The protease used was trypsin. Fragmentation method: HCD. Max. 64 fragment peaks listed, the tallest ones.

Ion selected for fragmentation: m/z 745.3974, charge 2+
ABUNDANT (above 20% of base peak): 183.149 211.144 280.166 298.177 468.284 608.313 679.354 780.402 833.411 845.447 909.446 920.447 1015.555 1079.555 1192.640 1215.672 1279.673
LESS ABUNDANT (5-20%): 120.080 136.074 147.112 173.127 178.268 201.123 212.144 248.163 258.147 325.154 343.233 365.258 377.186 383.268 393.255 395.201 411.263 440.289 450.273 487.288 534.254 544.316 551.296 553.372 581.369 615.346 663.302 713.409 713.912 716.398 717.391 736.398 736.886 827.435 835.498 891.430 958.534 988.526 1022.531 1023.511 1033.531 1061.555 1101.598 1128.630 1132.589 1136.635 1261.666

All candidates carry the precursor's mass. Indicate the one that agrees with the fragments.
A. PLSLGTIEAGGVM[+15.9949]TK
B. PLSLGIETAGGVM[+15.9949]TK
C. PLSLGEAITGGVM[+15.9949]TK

PLSLGIETAGGVM[+15.9949]TK, listed as B. Matched b and y fragment ions: 14 for A, 17 for B and 13 for C.

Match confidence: 99%
Explained peaks: a2 183.15, b3 298.18, y11 1079.56, b2 211.14, y9 909.45, y13 1279.67, y11-CH4SO 1015.56, y8 780.40, b3-H2O 280.17, y6 608.31, y9-CH4SO 845.45, y13-CH4SO 1215.67, y7 679.35, b5 468.28, y12 1192.64, y10 1022.53, y3 395.20, y6-CH4SO 544.32, y8-CH4SO 716.40, b4-H2O 393.26, a4 383.27, precursor-H2O++ 736.40, y5 551.30, b6 581.37, y2 248.16, precursor-CH4SO++ isotope 713.91, b4 411.26, y10-CH4SO 958.53, precursor-CH4SO++ 713.41, y9-H2O 891.43, a5 440.29, y13-H2O 1261.67, y3-H2O 377.19, b5-H2O 450.27, internal SLG 258.15, y1 147.11, precursor-NH3++ 736.89, y11-H2O 1061.56